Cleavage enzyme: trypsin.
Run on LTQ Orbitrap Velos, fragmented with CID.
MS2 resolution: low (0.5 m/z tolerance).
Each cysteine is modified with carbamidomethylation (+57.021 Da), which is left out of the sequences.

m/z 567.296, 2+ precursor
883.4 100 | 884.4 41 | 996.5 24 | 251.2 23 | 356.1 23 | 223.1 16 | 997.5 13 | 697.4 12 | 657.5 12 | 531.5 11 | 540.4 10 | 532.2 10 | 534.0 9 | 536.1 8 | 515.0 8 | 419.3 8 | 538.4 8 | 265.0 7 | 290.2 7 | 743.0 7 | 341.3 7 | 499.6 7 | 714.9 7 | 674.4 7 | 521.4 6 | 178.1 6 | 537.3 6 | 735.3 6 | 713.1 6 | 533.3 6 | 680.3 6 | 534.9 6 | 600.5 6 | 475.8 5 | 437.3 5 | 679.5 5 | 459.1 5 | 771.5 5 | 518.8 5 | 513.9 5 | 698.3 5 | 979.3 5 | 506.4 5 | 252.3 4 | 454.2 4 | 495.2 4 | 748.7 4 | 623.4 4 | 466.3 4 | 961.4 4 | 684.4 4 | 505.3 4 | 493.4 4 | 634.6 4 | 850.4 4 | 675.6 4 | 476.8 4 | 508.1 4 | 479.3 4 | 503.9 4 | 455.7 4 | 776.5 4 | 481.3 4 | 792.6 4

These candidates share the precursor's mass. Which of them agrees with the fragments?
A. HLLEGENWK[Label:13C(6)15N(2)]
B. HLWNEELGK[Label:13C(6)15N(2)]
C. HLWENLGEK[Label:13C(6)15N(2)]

C, which is HLWENLGEK[Label:13C(6)15N(2)]. b and y ions that find a matching peak: 8 for A, 8 for B and 10 for C.

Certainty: confident, 99%
Identified fragments: 223.1 [a2], 251.2 [b2], 341.3 [y3], 419.3 [b3-18], 697.4 [y6], 698.3 [y6+i], 776.5 [b6-17], 850.4 [b7], 883.4 [y7], 884.4 [y7+i], 961.4 [b8-18], 996.5 [y8], 997.5 [y8+i]